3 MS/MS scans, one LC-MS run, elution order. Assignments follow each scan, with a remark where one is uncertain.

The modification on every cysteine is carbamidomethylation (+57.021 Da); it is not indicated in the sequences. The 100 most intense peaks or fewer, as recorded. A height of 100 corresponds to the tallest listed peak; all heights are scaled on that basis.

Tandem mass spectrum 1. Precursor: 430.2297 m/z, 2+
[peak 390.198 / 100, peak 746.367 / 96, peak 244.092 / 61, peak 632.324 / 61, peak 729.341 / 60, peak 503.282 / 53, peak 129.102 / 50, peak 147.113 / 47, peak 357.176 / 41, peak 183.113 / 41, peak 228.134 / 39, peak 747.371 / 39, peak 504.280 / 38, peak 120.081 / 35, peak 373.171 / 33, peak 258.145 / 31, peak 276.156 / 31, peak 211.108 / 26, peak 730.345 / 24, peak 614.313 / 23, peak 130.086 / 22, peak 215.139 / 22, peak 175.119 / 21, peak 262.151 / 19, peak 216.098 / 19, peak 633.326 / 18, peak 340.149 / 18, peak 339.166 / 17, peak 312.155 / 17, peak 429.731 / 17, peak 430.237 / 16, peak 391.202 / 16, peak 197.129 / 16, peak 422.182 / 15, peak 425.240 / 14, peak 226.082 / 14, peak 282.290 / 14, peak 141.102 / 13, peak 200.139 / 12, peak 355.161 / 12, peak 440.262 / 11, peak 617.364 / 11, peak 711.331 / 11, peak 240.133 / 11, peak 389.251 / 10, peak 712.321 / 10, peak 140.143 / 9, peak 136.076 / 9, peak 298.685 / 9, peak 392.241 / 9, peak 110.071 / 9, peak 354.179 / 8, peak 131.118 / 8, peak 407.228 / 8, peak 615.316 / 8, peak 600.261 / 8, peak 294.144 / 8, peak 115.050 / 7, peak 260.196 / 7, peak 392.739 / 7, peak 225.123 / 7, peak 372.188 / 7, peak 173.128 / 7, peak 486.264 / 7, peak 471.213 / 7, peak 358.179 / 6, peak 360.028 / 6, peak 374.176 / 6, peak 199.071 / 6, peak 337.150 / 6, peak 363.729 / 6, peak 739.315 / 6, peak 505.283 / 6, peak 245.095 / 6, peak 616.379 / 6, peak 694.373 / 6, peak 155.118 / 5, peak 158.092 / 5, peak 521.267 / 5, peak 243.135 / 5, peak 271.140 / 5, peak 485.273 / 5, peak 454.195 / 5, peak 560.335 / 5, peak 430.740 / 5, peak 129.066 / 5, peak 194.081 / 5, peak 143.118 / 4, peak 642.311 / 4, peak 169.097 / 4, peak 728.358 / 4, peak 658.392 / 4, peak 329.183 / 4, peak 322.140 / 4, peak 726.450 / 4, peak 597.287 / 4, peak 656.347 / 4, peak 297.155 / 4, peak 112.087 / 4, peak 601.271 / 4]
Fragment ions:
* 129.102 = y(1)-H2O
* 130.086 = y(1)-NH3
* 147.113 = y(1)
* 200.139 = a(2)
* 211.108 = b(2)-NH3
* 215.139 = int(EI-CO)
* 216.098 = int(NE-CO)
* 225.123 = int(EI-H2O)
* 226.082 = int(NE-H2O)
* 228.134 = b(2)
* 243.135 = int(EI)
* 244.092 = int(NE)
* 245.095 = int(NE) M+1
* 258.145 = y(2)-H2O
* 276.156 = y(2)
* 329.183 = a(3)
* 339.166 = b(3)-H2O
* 340.149 = b(3)-NH3
* 357.176 = b(3)
* 358.179 = b(3) M+1
* 372.188 = y(3)-H2O
* 373.171 = y(3)-NH3
* 374.176 = y(3)-NH3 M+1
* 390.198 = y(3)
* 391.202 = y(3) M+1
* 485.273 = y(4)-H2O
* 503.282 = y(4)
* 614.313 = y(5)-H2O
* 615.316 = y(5)-H2O M+1
* 632.324 = y(5)
* 633.326 = y(5) M+1
* 728.358 = y(6)-H2O
* 729.341 = y(6)-NH3
* 730.345 = y(6)-NH3 M+1
* 746.367 = y(6)
* 747.371 = y(6) M+1
Best hit: LNEINEK
Chance of being right: 95%

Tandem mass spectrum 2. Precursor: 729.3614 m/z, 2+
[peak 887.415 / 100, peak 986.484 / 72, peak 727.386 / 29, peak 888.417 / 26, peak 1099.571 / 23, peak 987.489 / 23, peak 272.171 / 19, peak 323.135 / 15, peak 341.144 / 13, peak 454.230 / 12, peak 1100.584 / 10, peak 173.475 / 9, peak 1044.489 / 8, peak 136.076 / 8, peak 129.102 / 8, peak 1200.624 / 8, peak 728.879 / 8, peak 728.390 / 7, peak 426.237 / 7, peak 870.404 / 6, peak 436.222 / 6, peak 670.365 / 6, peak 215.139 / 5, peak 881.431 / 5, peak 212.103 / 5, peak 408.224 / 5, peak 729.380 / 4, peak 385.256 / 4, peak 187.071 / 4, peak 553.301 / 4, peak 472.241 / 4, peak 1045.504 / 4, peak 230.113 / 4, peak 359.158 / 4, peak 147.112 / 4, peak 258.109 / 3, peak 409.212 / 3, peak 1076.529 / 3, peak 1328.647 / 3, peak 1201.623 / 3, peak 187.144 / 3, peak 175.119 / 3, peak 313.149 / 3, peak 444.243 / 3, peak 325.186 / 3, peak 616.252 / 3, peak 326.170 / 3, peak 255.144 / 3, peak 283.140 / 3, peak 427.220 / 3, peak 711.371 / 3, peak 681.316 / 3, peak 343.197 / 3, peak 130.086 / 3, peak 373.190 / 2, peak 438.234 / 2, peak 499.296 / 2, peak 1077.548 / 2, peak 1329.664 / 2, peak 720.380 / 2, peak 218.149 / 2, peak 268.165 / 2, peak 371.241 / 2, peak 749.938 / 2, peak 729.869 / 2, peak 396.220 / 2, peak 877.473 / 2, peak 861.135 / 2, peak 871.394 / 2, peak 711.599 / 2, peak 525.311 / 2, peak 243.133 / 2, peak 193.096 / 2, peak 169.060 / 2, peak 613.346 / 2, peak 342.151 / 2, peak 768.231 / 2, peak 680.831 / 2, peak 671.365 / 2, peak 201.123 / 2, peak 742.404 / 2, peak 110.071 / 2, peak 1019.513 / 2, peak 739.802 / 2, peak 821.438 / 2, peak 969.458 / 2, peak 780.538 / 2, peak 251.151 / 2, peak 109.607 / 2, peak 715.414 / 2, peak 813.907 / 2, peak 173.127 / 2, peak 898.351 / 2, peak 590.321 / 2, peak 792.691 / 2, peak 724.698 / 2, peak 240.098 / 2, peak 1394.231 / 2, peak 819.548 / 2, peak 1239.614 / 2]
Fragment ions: -
Best hit: no confident match
Seems to contain ions of: KGNIYSLNEGYAK/2 at m/z 728.88, with y(1) 147.112, y(2) 218.149, y(4) 438.234, y(6) 681.316, y(8) 881.431, b(9) 1019.513, y(12) 1328.647

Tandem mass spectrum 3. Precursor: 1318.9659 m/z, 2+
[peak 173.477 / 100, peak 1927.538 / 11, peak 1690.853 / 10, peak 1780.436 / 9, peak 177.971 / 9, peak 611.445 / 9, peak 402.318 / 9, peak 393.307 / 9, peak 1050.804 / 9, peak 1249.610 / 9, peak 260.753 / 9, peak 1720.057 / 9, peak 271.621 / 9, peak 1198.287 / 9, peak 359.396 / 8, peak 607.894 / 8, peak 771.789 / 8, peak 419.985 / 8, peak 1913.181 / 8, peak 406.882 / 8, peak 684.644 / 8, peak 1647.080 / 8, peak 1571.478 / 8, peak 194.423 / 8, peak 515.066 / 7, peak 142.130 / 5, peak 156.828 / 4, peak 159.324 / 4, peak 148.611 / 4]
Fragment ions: -
Best hit: no peptide assigned

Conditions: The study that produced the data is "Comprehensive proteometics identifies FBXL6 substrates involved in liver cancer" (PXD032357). The origin of the sample is Mus musculus. Conditions of this sample: material: liver tissue; health: normal tissue. Proteins were cut into peptides with trypsin. Setup: Orbitrap Fusion, HCD.